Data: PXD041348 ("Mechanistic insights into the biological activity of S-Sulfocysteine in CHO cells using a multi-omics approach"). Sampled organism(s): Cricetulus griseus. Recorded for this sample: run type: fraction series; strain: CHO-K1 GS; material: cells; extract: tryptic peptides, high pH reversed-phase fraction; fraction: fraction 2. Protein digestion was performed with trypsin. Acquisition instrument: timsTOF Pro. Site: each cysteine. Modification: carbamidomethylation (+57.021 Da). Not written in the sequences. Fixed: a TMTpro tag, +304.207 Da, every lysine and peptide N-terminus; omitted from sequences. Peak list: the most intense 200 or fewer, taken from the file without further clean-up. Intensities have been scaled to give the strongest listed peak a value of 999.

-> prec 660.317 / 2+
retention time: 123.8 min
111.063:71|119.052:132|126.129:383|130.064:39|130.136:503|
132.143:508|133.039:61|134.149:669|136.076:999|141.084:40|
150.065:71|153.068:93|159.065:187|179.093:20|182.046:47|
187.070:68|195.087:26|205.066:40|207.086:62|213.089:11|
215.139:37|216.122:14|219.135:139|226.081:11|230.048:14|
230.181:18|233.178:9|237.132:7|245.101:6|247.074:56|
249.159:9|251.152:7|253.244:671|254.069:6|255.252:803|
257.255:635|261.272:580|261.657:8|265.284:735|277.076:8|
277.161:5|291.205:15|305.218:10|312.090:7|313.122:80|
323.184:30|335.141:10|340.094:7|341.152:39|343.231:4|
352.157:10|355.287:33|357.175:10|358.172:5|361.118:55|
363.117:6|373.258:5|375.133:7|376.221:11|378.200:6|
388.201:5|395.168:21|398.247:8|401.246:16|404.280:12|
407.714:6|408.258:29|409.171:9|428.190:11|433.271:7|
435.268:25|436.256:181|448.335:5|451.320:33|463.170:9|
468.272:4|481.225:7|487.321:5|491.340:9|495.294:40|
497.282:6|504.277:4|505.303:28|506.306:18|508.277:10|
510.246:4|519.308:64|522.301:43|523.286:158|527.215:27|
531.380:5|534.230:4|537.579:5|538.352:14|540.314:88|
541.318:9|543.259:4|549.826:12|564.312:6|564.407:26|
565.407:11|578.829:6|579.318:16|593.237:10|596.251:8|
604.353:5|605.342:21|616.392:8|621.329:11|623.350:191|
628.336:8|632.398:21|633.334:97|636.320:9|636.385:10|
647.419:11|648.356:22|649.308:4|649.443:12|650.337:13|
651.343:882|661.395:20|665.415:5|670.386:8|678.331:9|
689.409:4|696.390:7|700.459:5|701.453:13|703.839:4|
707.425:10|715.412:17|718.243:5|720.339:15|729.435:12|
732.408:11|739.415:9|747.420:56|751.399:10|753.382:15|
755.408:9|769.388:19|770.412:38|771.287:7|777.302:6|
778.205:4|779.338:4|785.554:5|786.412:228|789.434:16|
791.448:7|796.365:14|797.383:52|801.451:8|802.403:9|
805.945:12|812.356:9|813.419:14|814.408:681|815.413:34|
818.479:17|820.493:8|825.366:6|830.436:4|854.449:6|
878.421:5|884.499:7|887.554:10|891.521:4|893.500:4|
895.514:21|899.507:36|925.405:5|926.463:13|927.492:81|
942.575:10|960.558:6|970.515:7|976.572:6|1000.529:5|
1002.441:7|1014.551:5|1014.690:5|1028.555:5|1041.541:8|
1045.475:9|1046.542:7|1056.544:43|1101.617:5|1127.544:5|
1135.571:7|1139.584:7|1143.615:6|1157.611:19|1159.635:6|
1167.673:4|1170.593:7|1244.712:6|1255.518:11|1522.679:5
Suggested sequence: MSQYLENM, 95%
Molecular formula: C50[13C]7H91N11[15N]2O18S2; Calculated monoisotopic mass: 1318.6222 Da; Backbone bonds with an ion: 6 of 7; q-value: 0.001; Measured neutral mass: 1318.619 Da; Order not shown by the fragments: N7-M8
Ion assignments: reporter at 126.129, reporter at 130.136, reporter at 132.143, reporter at 134.149, imm(Y) at 136.076, y2-NH3 at 247.074, internal LEN at 357.175, y3-H2O at 375.133, a1 at 408.258, b1 at 436.256, a2 at 495.294, b2 at 523.286, a3 at 623.350, b3-H2O at 633.334, b3 at 651.343, y6-H2O at 779.338, a4 at 786.412, b4-NH3 at 797.383, b4 at 814.408, b4 iso1 at 815.413, b5 at 927.492, b6 at 1056.544